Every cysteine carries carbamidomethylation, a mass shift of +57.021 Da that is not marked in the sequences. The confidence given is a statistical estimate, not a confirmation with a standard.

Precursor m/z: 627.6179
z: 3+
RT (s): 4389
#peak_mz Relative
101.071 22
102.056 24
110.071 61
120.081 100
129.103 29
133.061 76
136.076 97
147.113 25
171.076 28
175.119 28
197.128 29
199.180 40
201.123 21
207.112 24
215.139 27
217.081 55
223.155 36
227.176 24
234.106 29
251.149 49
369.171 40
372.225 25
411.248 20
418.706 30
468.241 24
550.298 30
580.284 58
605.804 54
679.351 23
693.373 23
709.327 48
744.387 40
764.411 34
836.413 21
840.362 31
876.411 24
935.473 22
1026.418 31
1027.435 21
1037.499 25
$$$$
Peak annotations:
y1: 133.06
y2: 234.11
b2: 251.15
b6^2: 369.17
b7: 836.41
b7^2: 418.71
b8: 935.47
b8^2: 468.24
b10^2: 605.80
y2-NH3: 217.08
y8-H2O: 1027.44
a2: 223.16
imm Q: 101.07
imm H: 110.07
imm F: 120.08
imm Y: 136.08
Best candidate: HIFDSHVVFQYNCTN
Chance of being right: 0.99
PTMs: only the fixed ones; Precursor mass error: +0.4 ppm; Share of listed intensity explained: 51%; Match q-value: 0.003; Protein: Coatomer subunit gamma (At4g34450, Q0WW26); Residues: 661-675; Protein's organism: Arabidopsis thaliana; Stretches of unproven order: H1-I2, F3-H6, F9-Q10, Y11-C13

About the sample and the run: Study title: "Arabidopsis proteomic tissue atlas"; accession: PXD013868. Taxon: Arabidopsis thaliana. Conditions of this sample: strain: Columbia-0; genotype: wild type. Protease used: trypsin. Instrument: Q Exactive HF; fragmentation: HCD.